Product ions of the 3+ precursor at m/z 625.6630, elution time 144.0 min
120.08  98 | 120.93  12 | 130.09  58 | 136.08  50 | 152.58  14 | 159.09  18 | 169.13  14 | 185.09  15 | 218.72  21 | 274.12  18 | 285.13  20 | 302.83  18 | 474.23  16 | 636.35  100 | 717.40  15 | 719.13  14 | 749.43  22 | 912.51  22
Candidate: TTFGNSLLEYIPNHLR, probability 60%
Measured neutral mass: 1873.967 Da
Peak annotations:
636.35,y5
120.08,imm F
136.08,imm Y
749.43,y6
912.51,y7
185.09,b2-H2O

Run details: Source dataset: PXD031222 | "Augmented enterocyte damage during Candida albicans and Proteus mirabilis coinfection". Species in the dataset: Candida albicans and Proteus mirabilis HI4320. The sample: strain: HI4320; medium: KBM cell culture medium; treatment: none (unconditioned medium); time: 5 h. Proteolysis was carried out with trypsin. The mass spectrometer was Q Exactive HF.